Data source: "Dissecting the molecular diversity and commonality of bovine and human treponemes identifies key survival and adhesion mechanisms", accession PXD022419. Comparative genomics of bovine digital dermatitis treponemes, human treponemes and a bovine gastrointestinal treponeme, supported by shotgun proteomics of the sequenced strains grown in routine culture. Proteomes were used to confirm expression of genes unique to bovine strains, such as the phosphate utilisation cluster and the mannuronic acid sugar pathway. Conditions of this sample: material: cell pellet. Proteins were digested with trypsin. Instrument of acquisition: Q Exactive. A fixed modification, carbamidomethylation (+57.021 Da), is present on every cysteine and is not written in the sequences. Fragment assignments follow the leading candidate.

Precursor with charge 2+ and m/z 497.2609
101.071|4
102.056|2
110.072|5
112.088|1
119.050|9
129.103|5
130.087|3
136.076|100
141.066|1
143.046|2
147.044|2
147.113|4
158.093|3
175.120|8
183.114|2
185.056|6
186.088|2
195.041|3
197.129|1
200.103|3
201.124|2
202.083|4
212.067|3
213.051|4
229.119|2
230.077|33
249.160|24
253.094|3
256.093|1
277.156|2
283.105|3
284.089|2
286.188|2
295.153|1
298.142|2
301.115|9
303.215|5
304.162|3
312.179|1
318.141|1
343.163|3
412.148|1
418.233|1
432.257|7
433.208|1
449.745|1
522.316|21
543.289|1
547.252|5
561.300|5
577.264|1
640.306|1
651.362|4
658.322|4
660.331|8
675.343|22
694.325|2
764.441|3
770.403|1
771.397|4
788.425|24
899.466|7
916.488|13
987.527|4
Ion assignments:
175.120 → y1 +R
312.179 → y2 +H
522.316 → y4 +PL
651.362 → y5 +E
764.441 → y6 +L
230.077 → b2 +DN
343.163 → b3 +L
158.093 → y1-NH3
295.153 → y2-NH3
212.067 → b2-H2O
213.051 → b2-NH3
202.083 → a2
102.056 → immonium E
110.072 → immonium H
112.088 → immonium R-NH3
Top hit: DNLEPLHR, 0.99
Modified residues: none; Theoretical neutral mass: 992.5039 Da; Precursor mass error: +3.3 ppm; Intensity explained: 23%; Bond coverage: 5 of 7; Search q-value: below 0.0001; Precursor neutral mass: 992.507 Da
Probably co-isolated: YLDNAQLNEERK (3+, m/z 498.25): y1 147.113, b2 277.156, y2 303.215, y3 432.257, y4 561.300, b5 577.264, y5 675.343, y6 788.425, y7 916.488, y8 987.527